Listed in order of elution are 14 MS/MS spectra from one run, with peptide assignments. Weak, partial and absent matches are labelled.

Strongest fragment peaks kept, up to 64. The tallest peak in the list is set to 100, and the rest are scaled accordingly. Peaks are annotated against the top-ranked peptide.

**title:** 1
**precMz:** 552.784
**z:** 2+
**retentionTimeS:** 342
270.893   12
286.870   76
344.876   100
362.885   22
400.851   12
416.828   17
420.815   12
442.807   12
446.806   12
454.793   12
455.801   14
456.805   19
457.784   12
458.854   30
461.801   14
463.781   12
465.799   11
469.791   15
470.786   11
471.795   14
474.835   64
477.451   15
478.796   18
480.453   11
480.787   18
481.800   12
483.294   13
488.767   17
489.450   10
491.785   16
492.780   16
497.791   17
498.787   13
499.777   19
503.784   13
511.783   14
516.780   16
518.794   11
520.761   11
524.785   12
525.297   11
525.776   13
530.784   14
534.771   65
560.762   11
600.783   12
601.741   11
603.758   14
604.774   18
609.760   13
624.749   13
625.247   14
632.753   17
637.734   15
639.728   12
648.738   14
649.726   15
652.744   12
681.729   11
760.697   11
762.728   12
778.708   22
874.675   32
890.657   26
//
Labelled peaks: none made
Proposed peptide: unidentified

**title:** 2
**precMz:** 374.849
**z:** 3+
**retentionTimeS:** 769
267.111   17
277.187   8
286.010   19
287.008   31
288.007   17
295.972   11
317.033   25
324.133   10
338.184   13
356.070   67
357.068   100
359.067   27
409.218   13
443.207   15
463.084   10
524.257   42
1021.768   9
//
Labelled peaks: 338.18 is y2 +YR, 409.22 is y3 +A, 267.11 is b2 +HE, 324.13 is b3 +G
Proposed peptide: HEGFKDAYR
Match confidence: 90%
Protein: Long-chain fatty acid transport protein (fadL, Q8XCN6) | Residues: 343-351

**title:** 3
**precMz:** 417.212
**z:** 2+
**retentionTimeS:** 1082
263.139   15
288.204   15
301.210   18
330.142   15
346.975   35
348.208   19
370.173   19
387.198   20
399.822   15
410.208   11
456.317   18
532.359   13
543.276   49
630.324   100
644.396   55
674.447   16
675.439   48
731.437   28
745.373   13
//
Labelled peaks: none made
Proposed peptide: no peptide assigned

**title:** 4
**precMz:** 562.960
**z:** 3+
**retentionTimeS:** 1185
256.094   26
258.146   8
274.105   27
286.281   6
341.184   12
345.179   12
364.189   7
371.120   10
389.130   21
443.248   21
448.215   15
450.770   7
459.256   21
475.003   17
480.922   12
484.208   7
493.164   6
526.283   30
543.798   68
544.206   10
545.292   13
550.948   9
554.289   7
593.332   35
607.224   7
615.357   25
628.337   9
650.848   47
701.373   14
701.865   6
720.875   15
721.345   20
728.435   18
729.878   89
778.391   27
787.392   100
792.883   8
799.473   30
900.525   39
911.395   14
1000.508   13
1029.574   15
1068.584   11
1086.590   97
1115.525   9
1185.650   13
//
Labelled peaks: 459.26 is y4, 615.36 is y5 +R, 728.44 is y6 +L, 799.47 is y7 +A, 900.53 is y8 +T, 450.77 is y8^2, 1029.57 is y9 +E, 1086.59 is y10 +G, 543.80 is y10^2, 1185.65 is y11 +V, 593.33 is y11^2, 650.85 is y12^2 +D, 701.37 is y13^2 +T, 729.88 is y14^2 +G, 787.39 is y15^2 +D, 345.18 is y3-NH3, 1068.58 is y10-H2O, 720.88 is y14-H2O^2, 778.39 is y15-H2O^2, 484.21 is b5-H2O, 258.15 is a3, 256.09 is internal DGT-H2O, 274.11 is internal DGT, 389.13 is internal DGTD
Proposed peptide: LDGTDVGETALRPSQK
Match confidence: 99%
Protein: Mechanosensitive channel MscK (mscK, P77338) | Residues: 186-201

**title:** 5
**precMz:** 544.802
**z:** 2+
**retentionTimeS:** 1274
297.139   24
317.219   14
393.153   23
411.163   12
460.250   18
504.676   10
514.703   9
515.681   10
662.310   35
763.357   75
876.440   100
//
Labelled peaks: 460.25 is y4, 662.31 is y6 +SD, 763.36 is y7 +T, 876.44 is y8 +I
Proposed peptide: LVITSDEGVR
Match confidence: 90%
Protein: Acetyl-coenzyme A synthetase (acs, Q8X5T5) | Residues: 182-191

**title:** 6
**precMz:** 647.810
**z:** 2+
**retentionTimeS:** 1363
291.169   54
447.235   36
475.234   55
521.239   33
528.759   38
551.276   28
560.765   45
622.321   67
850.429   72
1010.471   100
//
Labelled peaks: 291.17 is y3 +GSK, 551.28 is y5 +M(+15.99)I, 622.32 is y6 +A, 850.43 is y8 +DL, 1010.47 is y9 +C(+57.02), 560.77 is y10-H2O^2
Proposed peptide: GVQC(+57.02)DLAM(+15.99)IGSK
Match confidence: 90%
Protein: ATP synthase gamma chain (atpG, P0ABA8) | Residues: 110-121

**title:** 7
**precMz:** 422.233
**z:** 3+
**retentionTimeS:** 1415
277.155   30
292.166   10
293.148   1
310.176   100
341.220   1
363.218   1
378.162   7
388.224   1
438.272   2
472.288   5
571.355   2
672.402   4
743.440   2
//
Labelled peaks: none made
Proposed peptide: APLVMVVDHQR
Match confidence: 60%
Apparently also in the isolation window: VATVSLPR (2+, m/z 421.76): 472.29 is y4, 571.36 is y5, 672.40 is y6, 743.44 is y7

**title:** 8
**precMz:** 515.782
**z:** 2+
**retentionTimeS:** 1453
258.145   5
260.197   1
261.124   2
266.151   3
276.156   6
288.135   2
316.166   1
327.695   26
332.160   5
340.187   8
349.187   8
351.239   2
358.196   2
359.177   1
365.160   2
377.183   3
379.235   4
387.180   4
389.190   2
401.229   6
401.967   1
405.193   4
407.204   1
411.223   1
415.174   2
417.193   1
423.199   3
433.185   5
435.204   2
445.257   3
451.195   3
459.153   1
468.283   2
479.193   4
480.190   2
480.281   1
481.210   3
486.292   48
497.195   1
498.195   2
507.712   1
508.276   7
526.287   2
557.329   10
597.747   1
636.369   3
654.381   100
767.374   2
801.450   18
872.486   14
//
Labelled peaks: none made
Proposed peptide: none found

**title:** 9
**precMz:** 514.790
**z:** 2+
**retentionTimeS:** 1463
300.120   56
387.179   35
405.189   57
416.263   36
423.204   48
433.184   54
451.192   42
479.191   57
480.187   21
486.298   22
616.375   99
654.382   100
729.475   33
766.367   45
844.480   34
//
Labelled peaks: 416.26 is y4, 616.38 is y6 +TV, 729.48 is y7 +I, 844.48 is y8 +D, 300.12 is b3 +SPD
Proposed peptide: SPDITVGAIR
Match confidence: 90%
Protein: Flagellar motor switch protein FliM (fliM, P06974) | Residues: 76-85

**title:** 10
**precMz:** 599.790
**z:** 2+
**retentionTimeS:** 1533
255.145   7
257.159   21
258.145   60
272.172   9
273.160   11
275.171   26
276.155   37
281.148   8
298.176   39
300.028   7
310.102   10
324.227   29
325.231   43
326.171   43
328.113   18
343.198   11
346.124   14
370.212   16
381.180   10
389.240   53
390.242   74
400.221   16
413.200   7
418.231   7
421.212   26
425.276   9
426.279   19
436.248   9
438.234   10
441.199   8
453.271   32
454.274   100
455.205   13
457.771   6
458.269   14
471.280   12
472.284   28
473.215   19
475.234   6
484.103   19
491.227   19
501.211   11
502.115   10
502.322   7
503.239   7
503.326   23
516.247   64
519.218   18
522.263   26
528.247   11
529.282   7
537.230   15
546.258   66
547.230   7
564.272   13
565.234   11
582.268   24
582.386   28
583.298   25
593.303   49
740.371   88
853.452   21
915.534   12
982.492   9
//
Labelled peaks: 272.17 is y2 +PR, 522.26 is y4 +SY, 593.30 is y5 +A, 740.37 is y6 +F, 853.45 is y7 +I, 982.49 is y8 +E, 346.12 is b3 +ESE, 255.15 is y2-NH3, 418.23 is y7-H2O^2, 328.11 is b3-H2O, 441.20 is b4-H2O
Proposed peptide: ESEIFASYPR
Match confidence: 99%
Protein: Motility protein A (motA, P09348) | Residues: 106-115

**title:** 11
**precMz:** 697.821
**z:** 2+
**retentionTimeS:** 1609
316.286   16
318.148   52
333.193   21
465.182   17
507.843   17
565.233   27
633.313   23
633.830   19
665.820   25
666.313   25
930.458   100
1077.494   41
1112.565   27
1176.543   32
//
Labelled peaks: 333.19 is y2 +WK, 930.46 is y7, 1077.49 is y8 +M(+15.99), 318.15 is b3 +M(+15.99)AV, 465.18 is b4 +M(+15.99), 1112.57 is y9-CH4SO, 665.82 is p-CH4SO^2
Proposed peptide: M(+15.99)AVM(+15.99)PEEELWK
Match confidence: 90%
Protein: Magnesium-transporting ATPase, P-type 1 (mgtA, P0ABB9) | Residues: 45-55

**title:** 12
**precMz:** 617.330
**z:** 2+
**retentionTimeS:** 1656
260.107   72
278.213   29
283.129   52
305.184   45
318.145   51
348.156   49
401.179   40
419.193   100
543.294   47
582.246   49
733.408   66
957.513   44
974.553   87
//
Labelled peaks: 305.18 is y3 +SAK, 733.41 is y7, 974.55 is y9 +QL, 260.11 is b2 +MQ, 957.51 is y9-NH3, 543.29 is y10-NH3^2
Proposed peptide: MQQLDSIISAK
Match confidence: 70%

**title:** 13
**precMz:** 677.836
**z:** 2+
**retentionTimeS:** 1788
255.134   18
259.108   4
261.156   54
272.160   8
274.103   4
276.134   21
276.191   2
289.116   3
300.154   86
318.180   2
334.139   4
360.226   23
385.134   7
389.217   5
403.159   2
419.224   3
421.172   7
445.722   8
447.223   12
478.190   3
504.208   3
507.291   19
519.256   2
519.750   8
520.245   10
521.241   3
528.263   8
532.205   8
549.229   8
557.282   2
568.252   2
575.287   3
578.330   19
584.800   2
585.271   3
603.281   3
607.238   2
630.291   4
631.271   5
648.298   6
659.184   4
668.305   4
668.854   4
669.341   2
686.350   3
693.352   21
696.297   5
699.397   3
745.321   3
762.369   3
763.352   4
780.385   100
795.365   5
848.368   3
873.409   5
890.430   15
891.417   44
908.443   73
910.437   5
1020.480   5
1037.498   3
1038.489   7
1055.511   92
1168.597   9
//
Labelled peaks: 261.16 is y2 +NK, 360.23 is y3 +V, 507.29 is y4 +F, 578.33 is y5 +A, 693.35 is y6 +D, 780.39 is y7 +S, 908.44 is y8 +Q, 1055.51 is y9 +F, 528.26 is y9^2, 1168.60 is y10 +L, 584.80 is y10^2, 300.15 is b3 +DAL, 447.22 is b4 +F, 575.29 is b5 +Q, 848.37 is b8 +SDA, 762.37 is y7-H2O, 763.35 is y7-NH3, 890.43 is y8-H2O, 891.42 is y8-NH3, 445.72 is y8-H2O^2, 1037.50 is y9-H2O, 1038.49 is y9-NH3, 519.26 is y9-H2O^2, 519.75 is y9-NH3^2, 272.16 is a3, 274.10 is internal SDA, 276.13 is internal FQ, 318.18 is internal AFV, 334.14 is internal DAF, 389.22 is internal LFQ, 421.17 is internal SDAF, 478.19 is internal FQSD
Proposed peptide: DALFQSDAFVNK
Match confidence: 99%
Protein: Mechanosensitive channel MscK (mscK, P77338) | Residues: 384-395

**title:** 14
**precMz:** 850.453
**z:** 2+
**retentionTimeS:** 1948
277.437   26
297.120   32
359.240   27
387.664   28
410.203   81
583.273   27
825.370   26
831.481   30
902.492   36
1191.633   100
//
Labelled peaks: 1191.63 is y12, 297.12 is b4, 410.20 is b5 +L
Proposed peptide: (-17.03)-QGGALVTSTAATVTGINR
Match confidence: 90%
Protein: Antigen 43 (flu, P39180) | Residues: 310-327

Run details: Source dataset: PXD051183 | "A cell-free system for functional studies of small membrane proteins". The sample was sourced from Escherichia coli. Small bacterial membrane proteins (MgrB, SafA, AcrZ) were made in a cell-free transcription-translation system with lipid sponge droplets, and their function was tested. The FLAG-tagged proteins were used as bait in in vitro co-immunoprecipitations with detergent-solubilized E. coli membranes from the matching knockout strains, or with purified PhoQ, and the bound proteins were identified by shotgun proteomics. Sample conditions: extract: anti-FLAG magnetic bead pull-down. Enzyme used for proteolysis: trypsin. Source instrument: Orbitrap Exploris 480.